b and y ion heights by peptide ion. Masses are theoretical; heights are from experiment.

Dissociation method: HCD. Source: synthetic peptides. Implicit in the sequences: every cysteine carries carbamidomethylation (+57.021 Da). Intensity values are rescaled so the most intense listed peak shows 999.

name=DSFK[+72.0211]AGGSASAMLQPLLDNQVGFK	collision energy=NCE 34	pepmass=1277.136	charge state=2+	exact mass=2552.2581
(147.113,181) y1, (351.203,347) y3, (450.271,183) y4
(550.251,164) b4, (692.373,422) y6, (807.400,333) y7
(920.484,276) y8, (1130.620,999) y10, (1371.763,164) y12

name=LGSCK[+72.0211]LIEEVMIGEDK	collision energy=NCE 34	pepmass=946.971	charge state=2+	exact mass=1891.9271
(147.113,532) y1, (171.113,343) b2, (258.145,271) b3
(262.140,324) y2, (418.175,270) b4, (448.204,945) y4
(561.288,540) y5, (692.328,443) y6, (791.397,242) y7
(920.439,438) y8, (1049.482,884) y9, (1162.566,999) y10
(1201.613,122) b10, (1275.650,588) y11, (1332.654,588) b11
(1475.766,123) y12

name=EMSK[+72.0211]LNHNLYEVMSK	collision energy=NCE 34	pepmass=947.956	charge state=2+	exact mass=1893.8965
(147.113,731) y1, (234.145,999) y2, (365.185,796) y3
(464.254,429) y4, (570.279,293) b9^2+, (661.323,251) b5
(716.332,188) b11^2+, (983.487,386) y8, (1026.467,439) b8
(1120.546,248) y9, (1139.551,265) b9, (1234.589,325) y10
(1302.615,252) b10, (1431.657,449) b11, (1530.726,329) b12

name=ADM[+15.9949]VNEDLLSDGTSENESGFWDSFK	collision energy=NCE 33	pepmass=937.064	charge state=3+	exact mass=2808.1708
(147.113,309) y1, (187.071,112) b2, (294.181,170) y2
(334.107,661) b3, (381.213,477) y3, (433.175,201) b4
(496.240,572) y4, (682.320,739) y5, (791.288,218) b7
(829.388,201) y6, (886.409,585) y7, (904.372,288) b8
(973.441,999) y8, (1102.484,321) y9, (1216.527,435) y10
(1345.570,152) y11, (1432.602,320) y12

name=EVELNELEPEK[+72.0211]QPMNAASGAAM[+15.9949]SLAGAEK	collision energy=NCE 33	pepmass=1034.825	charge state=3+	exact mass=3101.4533
(147.113,669) y1, (229.118,457) b2, (276.155,285) y2
(358.161,591) b3, (404.214,675) y4, (475.251,559) y5
(675.367,490) y7, (714.330,409) b6, (796.874,488) y17^2+
(822.403,282) y8, (827.415,393) b7, (893.440,519) y9
(956.457,417) b8, (1021.498,660) y11, (1074.009,227) y21^2+
(1108.530,732) y12, (1141.036,675) b21^2+, (1179.567,605) y13
(1250.604,474) y14, (1364.647,431) y15, (1592.741,999) y17

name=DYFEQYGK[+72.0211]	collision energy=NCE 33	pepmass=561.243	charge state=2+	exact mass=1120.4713
(276.155,161) y2, (279.098,425) b2, (284.142,35) y4^2+
(422.198,96) y6^2+, (426.166,75) b3, (696.320,591) y5
(843.388,999) y6, (1006.452,16) y7

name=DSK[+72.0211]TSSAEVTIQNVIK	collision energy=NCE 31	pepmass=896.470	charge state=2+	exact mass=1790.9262
(147.113,241) y1, (203.066,40) b2, (260.197,264) y2
(359.265,46) y3, (403.182,999) b3, (439.691,2) b8^2+
(473.308,308) y4, (504.230,323) b4, (591.262,84) b5
(601.367,450) y5, (678.294,43) b6, (695.383,9) y13^2+
(714.451,237) y6, (749.331,46) b7, (795.441,3) y14^2+
(815.499,619) y7, (823.418,12) b15^2+, (878.374,67) b8
(914.567,264) y8, (977.442,16) b9, (1043.609,371) y9
(1078.490,17) b10, (1114.647,205) y10, (1201.679,340) y11
(1288.711,521) y12, (1389.758,391) y13, (1589.875,4) y14

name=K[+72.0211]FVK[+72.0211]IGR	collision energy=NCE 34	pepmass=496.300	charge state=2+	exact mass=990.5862
(175.119,119) y1, (232.140,164) y2, (273.174,16) y4^2+
(322.708,24) y5^2+, (345.224,195) y3, (348.192,179) b2
(396.242,7) y6^2+, (447.260,160) b3, (545.341,463) y4
(644.409,999) y5, (647.376,81) b4, (791.477,581) y6

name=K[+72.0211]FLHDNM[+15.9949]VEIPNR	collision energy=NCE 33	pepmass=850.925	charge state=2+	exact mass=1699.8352
(175.119,415) y1, (348.192,420) b2, (386.215,999) y3
(461.276,320) b3, (499.299,494) y4, (598.335,110) b4
(620.791,389) y10^2+, (628.341,134) y5, (677.333,85) y11^2+
(713.362,220) b5, (727.410,114) y6, (988.488,200) y8
(1103.515,306) y9, (1202.551,104) b9, (1240.574,186) y10
(1315.635,155) b10